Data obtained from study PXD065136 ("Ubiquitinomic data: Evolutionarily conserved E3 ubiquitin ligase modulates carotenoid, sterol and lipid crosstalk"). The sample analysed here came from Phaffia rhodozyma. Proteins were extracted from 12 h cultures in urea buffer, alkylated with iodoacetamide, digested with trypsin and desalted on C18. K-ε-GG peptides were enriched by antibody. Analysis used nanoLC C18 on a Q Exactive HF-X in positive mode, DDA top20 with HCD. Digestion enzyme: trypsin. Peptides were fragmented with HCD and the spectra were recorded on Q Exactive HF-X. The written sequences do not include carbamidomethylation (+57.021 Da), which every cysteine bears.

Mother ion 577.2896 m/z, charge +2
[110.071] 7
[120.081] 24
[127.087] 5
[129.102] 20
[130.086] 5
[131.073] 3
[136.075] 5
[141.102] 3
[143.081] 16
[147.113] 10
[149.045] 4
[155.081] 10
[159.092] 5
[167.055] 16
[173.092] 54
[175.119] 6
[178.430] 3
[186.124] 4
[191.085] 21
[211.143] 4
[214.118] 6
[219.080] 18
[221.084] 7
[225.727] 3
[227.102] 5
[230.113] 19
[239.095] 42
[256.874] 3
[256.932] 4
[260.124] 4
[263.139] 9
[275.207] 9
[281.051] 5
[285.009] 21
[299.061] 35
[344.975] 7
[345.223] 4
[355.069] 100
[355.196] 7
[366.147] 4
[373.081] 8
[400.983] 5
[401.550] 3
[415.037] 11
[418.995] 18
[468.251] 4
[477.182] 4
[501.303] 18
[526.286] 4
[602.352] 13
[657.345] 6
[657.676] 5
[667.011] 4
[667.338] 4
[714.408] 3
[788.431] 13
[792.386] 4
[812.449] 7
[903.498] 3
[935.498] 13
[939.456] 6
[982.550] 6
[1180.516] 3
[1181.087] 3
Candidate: SMFWTPEKK (confident)
Mods: none
Elemental formula: C54H80N12O14S
Calculated monoisotopic mass: 1152.5638 Da
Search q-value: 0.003
Taxon: Phaffia rhodozyma
Ions assigned: y1 (147.113), y2 (275.207), y4 (501.303), y5 (602.352), y6 (788.431), y7 (935.498), y7++ (468.251), b2 (219.080), b3 (366.147), y1-H2O (129.102), y1-NH3 (130.086), a2 (191.085), internal PEK (355.196), Imm-F (120.081), Imm-W (159.092)